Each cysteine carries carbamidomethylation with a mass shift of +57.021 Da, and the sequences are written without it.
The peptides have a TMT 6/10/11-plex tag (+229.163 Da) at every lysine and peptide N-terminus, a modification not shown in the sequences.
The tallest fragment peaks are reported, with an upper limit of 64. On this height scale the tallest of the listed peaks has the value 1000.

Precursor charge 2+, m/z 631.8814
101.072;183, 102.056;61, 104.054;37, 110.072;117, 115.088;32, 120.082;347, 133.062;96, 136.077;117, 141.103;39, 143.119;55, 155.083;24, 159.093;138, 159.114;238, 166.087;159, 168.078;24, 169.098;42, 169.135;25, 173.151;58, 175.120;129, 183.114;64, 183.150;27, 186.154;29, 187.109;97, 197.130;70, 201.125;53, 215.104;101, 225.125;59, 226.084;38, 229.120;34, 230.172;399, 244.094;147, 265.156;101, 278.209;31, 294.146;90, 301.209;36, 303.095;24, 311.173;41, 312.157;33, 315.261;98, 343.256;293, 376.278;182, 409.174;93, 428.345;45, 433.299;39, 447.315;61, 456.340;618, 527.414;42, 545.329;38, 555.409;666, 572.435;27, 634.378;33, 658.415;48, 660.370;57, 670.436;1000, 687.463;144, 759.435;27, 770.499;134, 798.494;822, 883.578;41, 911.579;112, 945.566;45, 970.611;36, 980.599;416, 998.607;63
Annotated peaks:
mz,ion
101.07,imm Q
120.08,imm F
159.11,int. SV-CO
166.09,y1
169.10,int. SV-H2O
183.11,int. LS-H2O
187.11,int. SV
201.13,int. LS
215.10,int. VD
230.17,whole tag
244.09,int. DQ
265.16,y2
315.26,a1
343.26,b1
428.35,a2
456.34,b2
527.41,a3
555.41,b3
670.44,b4
770.50,a5
798.49,b5
911.58,b6
970.61,a7
980.60,b7-H2O
998.61,b7
First choice: ILVDQLSVF
Conf.: 0.99
Modified residues: only the fixed ones
Elemental formula: C57[13C]4H100N11[15N]O16
Calculated mass: 1261.7485 Da
Share of listed intensity explained: 73%
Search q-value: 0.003
Organism: Cupriavidus necator
Neutral mass: 1261.748 Da
Specificity: one end was not made by the enzyme

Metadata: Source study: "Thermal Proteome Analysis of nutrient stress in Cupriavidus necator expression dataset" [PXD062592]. Sampled organism(s): Cupriavidus necator H16. Conditions of this sample: strain: H16; material: cells. Proteolysis: trypsin. The instrument used was Q Exactive. Peaks come from MaxQuant's processed lists, in which most multiply charged fragments are given as 1+.